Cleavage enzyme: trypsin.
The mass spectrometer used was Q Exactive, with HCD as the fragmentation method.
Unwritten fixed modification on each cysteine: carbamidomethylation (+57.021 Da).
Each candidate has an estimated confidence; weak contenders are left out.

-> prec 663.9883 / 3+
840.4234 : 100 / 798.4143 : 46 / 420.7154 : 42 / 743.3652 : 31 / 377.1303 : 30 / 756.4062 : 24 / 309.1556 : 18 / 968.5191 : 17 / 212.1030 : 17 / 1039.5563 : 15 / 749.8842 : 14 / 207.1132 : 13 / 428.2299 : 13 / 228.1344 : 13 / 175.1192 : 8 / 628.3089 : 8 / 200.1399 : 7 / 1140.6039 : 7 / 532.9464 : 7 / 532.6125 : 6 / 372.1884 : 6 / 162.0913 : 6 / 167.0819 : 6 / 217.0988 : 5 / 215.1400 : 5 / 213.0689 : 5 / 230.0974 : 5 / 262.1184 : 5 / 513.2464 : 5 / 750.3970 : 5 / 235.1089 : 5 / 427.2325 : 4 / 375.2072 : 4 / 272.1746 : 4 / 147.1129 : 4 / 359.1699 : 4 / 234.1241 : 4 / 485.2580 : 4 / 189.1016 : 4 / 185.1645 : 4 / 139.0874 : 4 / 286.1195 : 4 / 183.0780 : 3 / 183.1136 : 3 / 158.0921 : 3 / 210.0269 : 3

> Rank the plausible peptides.
FSCPPNFTAKPPASESPR
ID confidence: 0.99
Not ruled out: none

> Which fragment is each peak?
y1 = 175.1192; y2 = 272.1746; y7 = 743.3652; y7²⁺ = 372.1884; y8 = 840.4234; y8²⁺ = 420.7154; y9 = 968.5191; y10 = 1039.5563; y11 = 1140.6039; y14²⁺ = 749.8842; y15²⁺ = 798.4143; y15³⁺ = 532.6125; b2 = 235.1089; y1-NH3 = 158.0921; y6-H2O = 628.3089; b2-H2O = 217.0988; b3-H2O = 377.1303; a2 = 207.1132; internal AK = 200.1399; internal PN = 212.1030; internal NF-CO = 234.1241; internal NF = 262.1184; internal PPN = 309.1556; internal PNF = 359.1699; y15³⁺ M+1 = 532.9464